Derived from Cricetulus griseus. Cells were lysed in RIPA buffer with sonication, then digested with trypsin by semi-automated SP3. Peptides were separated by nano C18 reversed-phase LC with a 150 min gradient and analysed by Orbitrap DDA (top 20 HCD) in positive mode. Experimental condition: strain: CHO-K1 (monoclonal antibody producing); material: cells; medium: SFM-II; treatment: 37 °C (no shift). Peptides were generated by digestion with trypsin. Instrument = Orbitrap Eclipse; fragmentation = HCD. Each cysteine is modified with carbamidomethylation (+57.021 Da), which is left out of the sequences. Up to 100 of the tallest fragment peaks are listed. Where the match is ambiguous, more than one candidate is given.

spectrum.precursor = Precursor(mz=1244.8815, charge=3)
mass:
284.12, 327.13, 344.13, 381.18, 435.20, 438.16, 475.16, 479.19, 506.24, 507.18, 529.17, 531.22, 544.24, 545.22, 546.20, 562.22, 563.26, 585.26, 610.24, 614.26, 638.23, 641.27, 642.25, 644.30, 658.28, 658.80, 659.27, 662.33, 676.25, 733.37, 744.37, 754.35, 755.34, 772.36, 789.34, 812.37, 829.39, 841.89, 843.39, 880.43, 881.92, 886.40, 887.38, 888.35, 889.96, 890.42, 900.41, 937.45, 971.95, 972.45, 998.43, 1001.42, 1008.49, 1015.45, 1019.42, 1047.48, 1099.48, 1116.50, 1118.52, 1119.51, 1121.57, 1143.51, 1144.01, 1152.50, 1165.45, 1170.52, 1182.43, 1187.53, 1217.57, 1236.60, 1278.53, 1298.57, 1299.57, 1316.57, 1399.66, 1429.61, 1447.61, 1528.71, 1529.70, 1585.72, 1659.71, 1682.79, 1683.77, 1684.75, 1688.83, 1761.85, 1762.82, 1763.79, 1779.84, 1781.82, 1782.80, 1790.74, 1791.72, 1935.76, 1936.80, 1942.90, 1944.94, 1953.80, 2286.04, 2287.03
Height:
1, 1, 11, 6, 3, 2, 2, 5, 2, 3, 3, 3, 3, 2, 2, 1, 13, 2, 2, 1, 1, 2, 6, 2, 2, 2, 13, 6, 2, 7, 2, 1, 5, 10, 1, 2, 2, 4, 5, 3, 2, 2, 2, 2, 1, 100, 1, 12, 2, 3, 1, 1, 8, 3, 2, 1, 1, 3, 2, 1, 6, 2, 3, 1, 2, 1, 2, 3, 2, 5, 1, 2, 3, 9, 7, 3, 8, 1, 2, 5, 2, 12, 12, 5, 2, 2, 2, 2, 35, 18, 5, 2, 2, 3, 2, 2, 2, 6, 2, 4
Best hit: QADCALLGGETAEMPDMYPPGEYDLAGFAVGAMER [very strong]
Mods: only the fixed ones | Bond coverage: 28 of 34
Annotated peaks:
284.12 PGE internal
344.13 MPD internal
381.18 PPGE internal
435.20 y3
475.16 b4
506.24 y4
529.17 b5-NH3
544.24 PPGEY internal
546.20 b5
563.26 y5
641.27 b6-H2O
642.25 b6-NH3
659.27 b6
662.33 y6
733.37 y7
744.37 a7
754.35 b7-H2O
755.34 b7-NH3
772.36 b7
812.37 b8-NH3
829.39 b8
841.89 y16++
880.43 y8
881.92 y17-NH3++
886.40 b9
890.42 y17++
937.45 y9
971.95 y18++
972.45 y18++ isotope
998.43 b10-NH3
1008.49 y10
1015.45 b10
1099.48 b11-NH3
1116.50 b11
1121.57 y11
1143.51 y21++
1144.01 y21++ isotope
1187.53 b12
1236.60 y12
1298.57 b13-H2O
1299.57 b13-H2O isotope
1316.57 b13
1399.66 y13
1429.61 b14-H2O
1447.61 b14
1528.71 y14
1529.70 y14 isotope
1585.72 y15
1659.71 b16
1682.79 y16
1761.85 y17-H2O
1762.82 y17-NH3
1779.84 y17
1790.74 b17
1935.76 b18-H2O
1942.90 y18
1953.80 b18
2286.04 y21
2287.03 y21 isotope